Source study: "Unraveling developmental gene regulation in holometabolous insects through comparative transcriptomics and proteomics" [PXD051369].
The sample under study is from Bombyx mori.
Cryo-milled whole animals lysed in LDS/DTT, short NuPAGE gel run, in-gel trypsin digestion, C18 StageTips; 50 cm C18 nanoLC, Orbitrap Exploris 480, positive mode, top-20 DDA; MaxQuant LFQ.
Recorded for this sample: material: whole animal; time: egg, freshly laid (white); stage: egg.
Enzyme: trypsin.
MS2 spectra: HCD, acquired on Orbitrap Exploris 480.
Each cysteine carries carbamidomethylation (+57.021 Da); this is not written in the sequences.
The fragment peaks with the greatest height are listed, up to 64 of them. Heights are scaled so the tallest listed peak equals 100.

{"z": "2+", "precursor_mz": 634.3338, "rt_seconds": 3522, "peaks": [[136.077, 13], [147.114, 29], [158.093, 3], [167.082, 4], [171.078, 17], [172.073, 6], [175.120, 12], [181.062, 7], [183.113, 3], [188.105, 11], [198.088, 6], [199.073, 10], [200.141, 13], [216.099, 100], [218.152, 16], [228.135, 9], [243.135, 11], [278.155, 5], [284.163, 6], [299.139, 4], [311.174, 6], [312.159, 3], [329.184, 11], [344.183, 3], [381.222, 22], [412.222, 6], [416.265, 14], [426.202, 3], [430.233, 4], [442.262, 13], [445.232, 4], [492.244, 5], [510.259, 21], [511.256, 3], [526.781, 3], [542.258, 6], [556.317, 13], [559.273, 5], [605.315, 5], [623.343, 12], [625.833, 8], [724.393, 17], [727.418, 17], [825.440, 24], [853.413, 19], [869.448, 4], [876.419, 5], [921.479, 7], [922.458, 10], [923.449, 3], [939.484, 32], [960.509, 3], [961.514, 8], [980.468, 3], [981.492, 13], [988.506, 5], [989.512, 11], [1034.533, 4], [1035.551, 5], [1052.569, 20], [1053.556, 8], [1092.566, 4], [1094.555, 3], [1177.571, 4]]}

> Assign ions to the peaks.
y1 147.114; y2 218.152; y4 510.259; y5 623.343; y6 724.393; y7 825.440; y8 939.484; y9 1052.569; b2 216.099; b3 329.184; y2-18 200.141; y4-18 492.244; y8-18 921.479; y8-17 922.458; y9-17 1035.551; b2-18 198.088; b2-17 199.073; b3-18 311.174; b3-17 312.159; b4-17 426.202; b8-18 869.448; a2 188.105; int(NL) 228.135; int(IE) 243.135; int(TIE) 344.183; int(LNTT) 430.233; int(TTIE) 445.232; Y immonium 136.077

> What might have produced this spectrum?
TNLNTTIEYAK [firm, 99%]

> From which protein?
Putative hydroxypyruvate isomerase (733011, Q1HPN3), residues 85 to 95 (other genes whose proteins hold it: 1).

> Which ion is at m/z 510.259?
m/z 510.259 is due to y4, that is, the last 4 residues (EYAK), charge 1+.